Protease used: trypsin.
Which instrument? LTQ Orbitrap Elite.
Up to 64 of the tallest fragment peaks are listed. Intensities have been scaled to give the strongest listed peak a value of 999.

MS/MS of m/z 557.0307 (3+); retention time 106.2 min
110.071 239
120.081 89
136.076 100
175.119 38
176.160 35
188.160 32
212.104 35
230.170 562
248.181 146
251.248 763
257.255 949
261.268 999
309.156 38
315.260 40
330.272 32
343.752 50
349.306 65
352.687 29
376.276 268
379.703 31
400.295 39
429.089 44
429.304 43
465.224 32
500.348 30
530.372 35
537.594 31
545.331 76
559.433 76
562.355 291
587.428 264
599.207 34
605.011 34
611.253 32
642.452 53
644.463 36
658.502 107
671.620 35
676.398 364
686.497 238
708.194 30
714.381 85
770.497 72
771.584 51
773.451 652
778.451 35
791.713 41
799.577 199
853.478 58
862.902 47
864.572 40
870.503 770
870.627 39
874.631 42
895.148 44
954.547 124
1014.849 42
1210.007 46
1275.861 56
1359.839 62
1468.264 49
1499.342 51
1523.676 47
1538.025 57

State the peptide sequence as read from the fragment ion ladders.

The 3+ precursor ion, m/z 557.0307, has neutral mass 1668.070 Da.

We read the y series from the C-terminus, starting from water plus a proton (19.018):
y1 376.276: +357.258 = K(+229.16)
y2 562.355: +186.079 = W
y3 676.398: +114.043 = N
y4 773.451: +97.053 = P
y5 870.503: +97.052 = P
Beyond the last y ion, up to the whole peptide (MH+): 798.57 = residues not identified by this step

b series, read from the N-terminus, starting from a proton (1.007):
b1 587.428: +586.421 = K(+229.16) with the terminal +229.16
b2 686.497: +99.069 = V
b3 799.577: +113.080 = L/I

Record: peptide (+229.16)-K(+229.16)VLPPNWK(+229.16), matched; mass 1668.070 Da, calculated. The steps do not tell L from I, so the letters chosen there are not shown by the ladders.

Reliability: near certain, 99%
Matched peaks: 870.503 = y5, 773.451 = y4, 230.170 = whole tag, 676.398 = y3, 562.355 = y2, 376.276 = y1, 587.428 = b1, 686.497 = b2, 799.577 = b3, 658.502 = a2, 545.331 = y2-NH3, 559.433 = a1, 853.478 = y5-NH3, 771.584 = a3, 343.752 = b2²⁺, 400.295 = b3²⁺, 309.156 = internal PPN